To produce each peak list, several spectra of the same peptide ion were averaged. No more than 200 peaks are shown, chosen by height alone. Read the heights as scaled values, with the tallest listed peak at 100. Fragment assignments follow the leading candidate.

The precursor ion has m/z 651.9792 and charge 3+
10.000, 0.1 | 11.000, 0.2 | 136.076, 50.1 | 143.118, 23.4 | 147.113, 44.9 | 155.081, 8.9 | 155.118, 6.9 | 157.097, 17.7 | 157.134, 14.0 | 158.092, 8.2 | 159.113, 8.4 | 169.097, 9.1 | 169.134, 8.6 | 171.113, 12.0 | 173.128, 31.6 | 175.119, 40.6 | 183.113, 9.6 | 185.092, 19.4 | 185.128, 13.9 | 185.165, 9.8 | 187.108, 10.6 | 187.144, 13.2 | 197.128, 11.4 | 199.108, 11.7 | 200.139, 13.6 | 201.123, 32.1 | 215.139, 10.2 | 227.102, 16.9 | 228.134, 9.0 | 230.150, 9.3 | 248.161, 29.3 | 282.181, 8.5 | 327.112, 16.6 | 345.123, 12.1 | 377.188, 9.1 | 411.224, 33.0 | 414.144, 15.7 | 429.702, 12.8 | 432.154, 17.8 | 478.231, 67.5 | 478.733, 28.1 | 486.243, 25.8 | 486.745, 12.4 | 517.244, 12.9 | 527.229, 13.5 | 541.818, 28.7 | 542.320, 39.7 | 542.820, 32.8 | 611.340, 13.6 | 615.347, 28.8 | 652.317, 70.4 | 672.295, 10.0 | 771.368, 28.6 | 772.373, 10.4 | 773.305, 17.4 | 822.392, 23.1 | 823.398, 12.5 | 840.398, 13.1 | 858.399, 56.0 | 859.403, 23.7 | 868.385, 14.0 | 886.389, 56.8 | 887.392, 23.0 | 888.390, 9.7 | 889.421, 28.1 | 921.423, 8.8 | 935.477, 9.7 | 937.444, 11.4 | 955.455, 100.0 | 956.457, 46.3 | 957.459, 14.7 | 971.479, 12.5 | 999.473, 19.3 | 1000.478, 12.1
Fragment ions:
147.113 → y1
248.161 → y2
411.224 → y3
611.340 → y5
771.368 → y6
858.399 → y7
429.702 → y7 2+
955.455 → y8
478.231 → y8 2+
201.123 → b2
886.389 → b9
999.473 → b10
672.295 → b13 2+
230.150 → y2-H2O
840.398 → y7-H2O
937.444 → y8-H2O
183.113 → b2-H2O
282.181 → b3-H2O
822.392 → b9-CH4SO
868.385 → b9-H2O
935.477 → b10-CH4SO
173.128 → a2
971.479 → a10
143.118 → int(GI-CO)
157.097 → int(PS-CO)
159.113 → int(SV-CO)
169.097 → int(SV-H2O)
171.113 → int(GI)
185.092 → int(PS)
187.108 → int(SV)
327.112 → int(PSC(cam)-H2O)
345.123 → int(PSC(cam))
432.154 → int(PSC(cam)S)
136.076 → imm(Y)
478.733 → y8 2+ isotope
772.373 → y6 isotope
823.398 → b9-CH4SO isotope
859.403 → y7 isotope
887.392 → b9 isotope
888.390 → b9 2nd isotope
956.457 → y8 isotope
957.459 → y8 2nd isotope
1000.478 → b10 isotope
Best candidate: ISVM(ox)GHGMGIPSC(cam)SIYTK 65% or ISVMGHGM(ox)GIPSC(cam)SIYTK 35%

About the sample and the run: The analysed material came from Escherichia coli. Fragmentation = HCD.